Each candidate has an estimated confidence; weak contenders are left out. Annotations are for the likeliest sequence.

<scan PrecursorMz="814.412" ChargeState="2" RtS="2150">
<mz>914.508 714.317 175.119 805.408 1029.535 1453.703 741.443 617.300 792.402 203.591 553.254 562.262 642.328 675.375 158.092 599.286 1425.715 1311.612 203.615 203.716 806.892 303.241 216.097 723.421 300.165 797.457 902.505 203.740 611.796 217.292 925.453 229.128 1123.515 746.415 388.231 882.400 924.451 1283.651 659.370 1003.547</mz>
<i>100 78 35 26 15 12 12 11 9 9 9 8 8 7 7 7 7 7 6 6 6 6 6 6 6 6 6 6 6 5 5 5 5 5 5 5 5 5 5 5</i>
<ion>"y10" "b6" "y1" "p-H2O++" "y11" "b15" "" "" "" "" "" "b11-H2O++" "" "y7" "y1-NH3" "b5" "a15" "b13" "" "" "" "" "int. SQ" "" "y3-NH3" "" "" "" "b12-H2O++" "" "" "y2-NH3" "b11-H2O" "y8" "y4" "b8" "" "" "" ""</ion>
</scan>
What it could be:
  [Acetyl]-ASQNRDPAATSVAAAR, probability 90%
Theoretical neutral mass: 1626.8074 Da
Explained intensity: 72%
Bonds covered: 7 of 15
Protein match: Ubiquitin-conjugating enzyme E2 C (UBE2C, O00762)
Measured neutral mass: 1626.809 Da
Residues whose order the peaks leave open: A1-R5, P7-A8, T10-V12

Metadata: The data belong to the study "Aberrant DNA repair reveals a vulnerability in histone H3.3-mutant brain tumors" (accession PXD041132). The analysed material came from Homo sapiens. Total extracts run on SDS-PAGE; histone and SNAP-H3.3 bands excised, propionylated, trypsin digested, C8 StageTip cleaned; C18 nanoLC 50-min gradient, Q Exactive HF DDA top10. Sample conditions: strain: U2OS; material: cells (histone gel bands from total extract). Digest: trypsin. Fragment spectra were generated by HCD and measured on Q Exactive HF.